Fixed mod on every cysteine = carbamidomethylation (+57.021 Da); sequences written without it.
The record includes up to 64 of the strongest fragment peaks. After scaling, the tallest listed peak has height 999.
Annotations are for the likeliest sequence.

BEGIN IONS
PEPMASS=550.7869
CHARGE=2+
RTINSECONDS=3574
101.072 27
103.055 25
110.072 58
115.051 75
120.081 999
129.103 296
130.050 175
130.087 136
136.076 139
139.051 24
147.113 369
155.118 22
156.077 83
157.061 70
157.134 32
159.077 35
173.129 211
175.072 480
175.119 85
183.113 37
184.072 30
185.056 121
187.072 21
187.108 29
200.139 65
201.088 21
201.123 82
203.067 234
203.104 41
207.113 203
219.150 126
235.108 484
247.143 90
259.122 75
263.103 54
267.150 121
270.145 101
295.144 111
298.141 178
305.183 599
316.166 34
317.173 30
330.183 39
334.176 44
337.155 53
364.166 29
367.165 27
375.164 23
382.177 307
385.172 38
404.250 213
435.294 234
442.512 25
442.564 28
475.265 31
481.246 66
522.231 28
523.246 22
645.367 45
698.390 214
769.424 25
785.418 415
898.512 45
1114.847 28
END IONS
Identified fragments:
- 147.113: y1
- 305.183: y3
- 404.250: y4
- 698.390: y6
- 785.418: y7
- 898.512: y8
- 203.067: b2
- 129.103: y1-H2O
- 130.087: y1-NH3
- 200.139: y2-H2O
- 201.123: y2-NH3
- 185.056: b2-H2O
- 298.141: b3-H2O
- 385.172: b4-H2O
- 175.072: a2
- 159.077: int. SA
- 187.108: int. VS
- 207.113: int. SF-CO
- 219.150: int. FV-CO
- 235.108: int. SF
- 247.143: int. FV
- 267.150: int. FF-CO
- 295.144: int. FF
- 316.166: int. FVS-H2O
- 334.176: int. FVS
- 364.166: int. SFF-H2O
- 382.177: int. SFF
- 481.246: int. SFFV
- 120.081: imm. F
Candidate: DSLSFFVSAK (0.99)
Modified residues: none; Chemical formula: C51H77N11O16; Intensity explained: 75%; Cleavages seen: 6 of 9; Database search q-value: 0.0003; Protein match: PilZ domain-containing protein (FUT82_13145, A0A0B7GVR4)

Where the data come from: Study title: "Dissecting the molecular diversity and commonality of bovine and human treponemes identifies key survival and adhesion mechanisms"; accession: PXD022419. Experimental condition: material: cell pellet. Enzyme: trypsin. Data were collected on Q Exactive.